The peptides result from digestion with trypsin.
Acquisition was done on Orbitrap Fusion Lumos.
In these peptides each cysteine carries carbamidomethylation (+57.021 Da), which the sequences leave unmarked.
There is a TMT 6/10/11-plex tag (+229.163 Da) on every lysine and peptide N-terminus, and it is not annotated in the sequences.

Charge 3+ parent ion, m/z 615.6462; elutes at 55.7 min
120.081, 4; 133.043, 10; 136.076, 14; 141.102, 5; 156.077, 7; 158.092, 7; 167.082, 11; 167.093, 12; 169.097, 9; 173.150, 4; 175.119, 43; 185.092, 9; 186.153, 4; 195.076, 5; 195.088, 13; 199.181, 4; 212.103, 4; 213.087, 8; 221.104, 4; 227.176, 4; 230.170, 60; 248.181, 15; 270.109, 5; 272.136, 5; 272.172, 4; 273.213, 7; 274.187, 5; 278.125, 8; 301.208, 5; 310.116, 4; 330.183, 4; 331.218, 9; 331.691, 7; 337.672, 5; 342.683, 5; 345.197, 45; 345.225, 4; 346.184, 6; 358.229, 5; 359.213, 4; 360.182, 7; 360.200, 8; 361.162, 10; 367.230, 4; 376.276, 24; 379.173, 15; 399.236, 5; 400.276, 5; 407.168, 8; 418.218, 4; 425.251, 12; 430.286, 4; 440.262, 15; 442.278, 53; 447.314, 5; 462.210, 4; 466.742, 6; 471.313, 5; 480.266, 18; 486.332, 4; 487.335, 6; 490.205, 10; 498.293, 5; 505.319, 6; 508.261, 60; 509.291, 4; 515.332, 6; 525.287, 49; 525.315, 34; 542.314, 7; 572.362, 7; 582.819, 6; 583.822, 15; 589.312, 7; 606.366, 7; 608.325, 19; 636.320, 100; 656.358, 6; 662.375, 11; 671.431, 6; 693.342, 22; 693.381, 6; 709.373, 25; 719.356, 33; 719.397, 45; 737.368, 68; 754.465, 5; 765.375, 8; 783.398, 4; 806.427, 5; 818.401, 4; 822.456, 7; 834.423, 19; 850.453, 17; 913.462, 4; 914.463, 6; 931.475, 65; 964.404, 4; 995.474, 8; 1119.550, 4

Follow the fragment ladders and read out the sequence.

The precursor appears at m/z 615.6462 with charge 3+; its neutral mass is 1843.917 Da.

y-ion series, C-terminus onward, starting at 19.018 (water plus a proton):
y1 175.119: +156.101 = R
y2 274.187: +99.068 = V
y3 345.225: +71.038 = A
y4 442.278: +97.053 = P
y5 589.312: +147.034 = M(+15.99)
y7 783.398: +194.086 = a gap, perhaps G + H, or P + P
y9 995.474: +212.076 = a gap, perhaps D + P
MH+ exceeds the last y ion by 849.45, corresponding to a stretch that the mass alone does not identify

The b ladder begins at 1.007 (a proton) and is read from the N-terminus:
b1 345.197: +344.190 = D with the terminal +229.16
b2 508.261: +163.064 = Y
b3 636.320: +128.059 = Q
b4 737.368: +101.048 = T
b5 850.453: +113.085 = L/I
b? 1119.550: +269.097 = a stretch that the mass alone does not identify

Across the two ladders, b 1119.550 to the complement of y 783.398: 57.02 = G
Across the two ladders, b 1119.550 to the complement of y 589.312: 137.07 = H

From these steps alone: DYQTL<212.076>GHM[Oxidation]PAVR. L is written for L/I.

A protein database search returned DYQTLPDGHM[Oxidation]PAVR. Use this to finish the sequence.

Gap 212.076 -> PD (212.080)
Calculated mass 1843.909 Da; observed 1843.917 Da.

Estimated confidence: very high
Fragment ions:
Y immonium	136.076
y1-NH3	158.092
y1	175.119
whole tag	230.170
int PDG	270.109
y2	274.187
int DGH	310.116
b1	345.197
y3	345.225
int PDGH	407.168
y4-NH3	425.251
y4	442.278
a2	480.266
b2	508.261
y5-CH4SO	525.315
y5	589.312
a3	608.325
b3	636.320
y6-CH4SO	662.375
a4	709.373
b4-H2O	719.356
y7-CH4SO	719.397
b4	737.368
y7	783.398
a5	822.456
y8-CH4SO	834.423
b5	850.453
y9-CH4SO	931.475
y9	995.474
b8	1119.550